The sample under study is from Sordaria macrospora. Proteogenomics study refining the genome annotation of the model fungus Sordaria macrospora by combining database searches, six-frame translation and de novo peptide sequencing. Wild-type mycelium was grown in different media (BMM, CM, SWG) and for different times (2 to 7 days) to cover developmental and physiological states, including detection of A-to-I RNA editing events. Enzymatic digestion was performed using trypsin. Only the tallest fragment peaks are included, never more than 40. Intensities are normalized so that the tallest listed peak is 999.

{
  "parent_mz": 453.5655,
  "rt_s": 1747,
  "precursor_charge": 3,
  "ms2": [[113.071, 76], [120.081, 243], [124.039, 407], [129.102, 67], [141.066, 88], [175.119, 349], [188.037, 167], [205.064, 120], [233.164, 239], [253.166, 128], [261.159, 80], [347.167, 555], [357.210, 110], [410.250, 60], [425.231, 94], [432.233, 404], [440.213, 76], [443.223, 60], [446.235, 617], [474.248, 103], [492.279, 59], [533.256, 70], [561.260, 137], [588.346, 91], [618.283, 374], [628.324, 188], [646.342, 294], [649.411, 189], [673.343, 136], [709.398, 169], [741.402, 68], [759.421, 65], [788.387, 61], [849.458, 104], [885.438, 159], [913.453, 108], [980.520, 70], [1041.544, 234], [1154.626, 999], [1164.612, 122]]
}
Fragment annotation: y(11) 1154.626; y(4) 446.235; y(3) 347.167; parent-CH4SO^3 432.233; y(6) 618.283; y(1) 175.119; y(10) 1041.544; b(6) 628.324; y(9) 885.438; y(5) 561.260; b(2) 205.064; b(9) 913.453; b(9)-CH4SO 849.458; b(4) 474.248; b(2)-CH4SO 141.066; internal-PGLGD 440.213; b(7) 741.402; y(8) 788.387; y(9)^2 443.223; b(4)-CH4SO 410.250
Best match: GM[Oxidation]LRPGLGDVGDR
Chance of being right: 99%
Precursor mass error: -1.9 ppm
Matched intensity: 63%
Cleavages seen: 10 of 12
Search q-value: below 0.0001
Organism: Sordaria macrospora
Neutral mass: 1357.675 Da